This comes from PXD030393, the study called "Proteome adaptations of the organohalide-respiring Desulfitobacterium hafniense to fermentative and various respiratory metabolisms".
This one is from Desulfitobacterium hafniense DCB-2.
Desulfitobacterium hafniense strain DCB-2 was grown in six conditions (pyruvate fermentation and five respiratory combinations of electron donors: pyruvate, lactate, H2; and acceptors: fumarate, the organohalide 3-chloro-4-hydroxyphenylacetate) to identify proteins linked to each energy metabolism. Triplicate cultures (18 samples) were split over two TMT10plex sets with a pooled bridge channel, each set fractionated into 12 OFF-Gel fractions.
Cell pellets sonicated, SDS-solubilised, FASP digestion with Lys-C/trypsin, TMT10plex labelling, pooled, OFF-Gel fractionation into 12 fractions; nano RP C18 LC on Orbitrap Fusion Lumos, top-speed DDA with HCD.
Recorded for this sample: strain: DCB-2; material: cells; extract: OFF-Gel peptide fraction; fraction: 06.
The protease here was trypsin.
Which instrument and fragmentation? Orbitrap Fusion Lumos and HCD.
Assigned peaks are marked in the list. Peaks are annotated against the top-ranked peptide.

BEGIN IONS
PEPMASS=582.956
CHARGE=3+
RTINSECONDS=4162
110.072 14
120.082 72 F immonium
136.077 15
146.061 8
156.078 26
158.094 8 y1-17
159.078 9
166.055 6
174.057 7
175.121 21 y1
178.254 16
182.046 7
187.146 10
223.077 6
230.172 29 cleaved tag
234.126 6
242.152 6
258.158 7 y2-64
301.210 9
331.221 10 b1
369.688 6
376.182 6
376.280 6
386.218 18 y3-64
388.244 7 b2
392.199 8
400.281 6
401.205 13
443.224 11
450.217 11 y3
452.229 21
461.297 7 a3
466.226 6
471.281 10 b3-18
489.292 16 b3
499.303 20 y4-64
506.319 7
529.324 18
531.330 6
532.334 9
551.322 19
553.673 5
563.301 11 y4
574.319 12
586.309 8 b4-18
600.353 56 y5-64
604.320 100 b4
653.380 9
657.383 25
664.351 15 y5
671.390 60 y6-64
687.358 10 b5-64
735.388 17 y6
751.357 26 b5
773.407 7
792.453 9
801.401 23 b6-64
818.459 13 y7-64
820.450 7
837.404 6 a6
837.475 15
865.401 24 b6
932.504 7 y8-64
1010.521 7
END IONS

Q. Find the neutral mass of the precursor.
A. 1745.846 Da, the result of (m/z minus 1.00728) times 3.

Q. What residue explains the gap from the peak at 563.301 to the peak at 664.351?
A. A gap of 101.050 fits threonine (T), residue mass 101.048.

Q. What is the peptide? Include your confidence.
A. (tmt)-TGTDM(ox)NFATLQM(ox)R (99%)

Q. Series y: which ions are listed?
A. y1, y3, y4, y5 and y6.

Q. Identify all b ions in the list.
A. b1, b2, b3, b4, b5 and b6.